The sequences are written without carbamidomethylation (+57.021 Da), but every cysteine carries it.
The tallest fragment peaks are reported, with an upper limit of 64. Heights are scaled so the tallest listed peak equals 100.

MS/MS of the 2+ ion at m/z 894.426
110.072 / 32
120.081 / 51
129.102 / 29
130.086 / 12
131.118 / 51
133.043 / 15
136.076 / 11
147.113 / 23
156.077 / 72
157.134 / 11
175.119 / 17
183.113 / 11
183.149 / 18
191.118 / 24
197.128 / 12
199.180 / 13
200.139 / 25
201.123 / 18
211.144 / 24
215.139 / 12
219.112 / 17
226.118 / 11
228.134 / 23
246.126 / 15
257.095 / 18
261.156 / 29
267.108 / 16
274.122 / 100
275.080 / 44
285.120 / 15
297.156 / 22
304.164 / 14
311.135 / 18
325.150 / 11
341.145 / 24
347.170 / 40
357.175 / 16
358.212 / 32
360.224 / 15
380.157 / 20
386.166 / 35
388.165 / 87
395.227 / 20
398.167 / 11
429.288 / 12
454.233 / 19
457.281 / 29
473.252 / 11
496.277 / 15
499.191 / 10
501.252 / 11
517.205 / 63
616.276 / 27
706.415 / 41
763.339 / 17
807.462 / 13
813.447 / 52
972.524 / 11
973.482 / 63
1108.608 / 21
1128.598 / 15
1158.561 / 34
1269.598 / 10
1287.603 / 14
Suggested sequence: LCNLEGGAPLFVMTEH (firm, 99%)
PTMs: only the fixed ones | Formula: C78H122N20O24S2 | Monoisotopic mass: 1786.8382 Da | Matched intensity: 56% | Cleavages seen: 11 of 15 | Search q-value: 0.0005 | Observed mass: 1786.837 Da | Cleavage: one end was not made by the enzyme
Fragment ions:
m/z 110.07: immonium H
m/z 120.08: immonium F
m/z 133.04: immonium C(cam)
m/z 156.08: y1
m/z 183.15: internal PL-CO
m/z 200.14: internal NL-CO
m/z 211.14: internal PL
m/z 226.12: internal GAP
m/z 228.13: internal NL
m/z 246.13: a2
m/z 267.11: y2-H2O
m/z 274.12: b2
m/z 275.08: internal CN
m/z 285.12: y2
m/z 357.18: internal NLE
m/z 358.21: internal PLF
m/z 386.17: y3
m/z 388.17: b3
m/z 457.28: internal PLFV
m/z 473.25: a4
m/z 501.25: b4
m/z 517.21: y4
m/z 616.28: y5
m/z 763.34: y6
m/z 973.48: y8
m/z 1158.56: y11
m/z 1269.60: y12-H2O
m/z 1287.60: y12

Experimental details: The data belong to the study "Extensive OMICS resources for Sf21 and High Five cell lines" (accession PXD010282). Species in the dataset: Spodoptera frugiperda and Trichoplusia ni. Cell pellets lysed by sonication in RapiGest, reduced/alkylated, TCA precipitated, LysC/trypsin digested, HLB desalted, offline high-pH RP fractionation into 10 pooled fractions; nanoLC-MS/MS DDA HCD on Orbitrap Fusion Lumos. Recorded for this sample: strain: Sf21; material: cells; extract: tryptic peptides, high pH reversed-phase prefractionated; method: MaxQuant Andromeda peak list, HCD FTMS. The proteins underwent trypsin digestion. These are deconvoluted peaks, so an ion of higher charge, the precursor included, can appear at its 1+ m/z.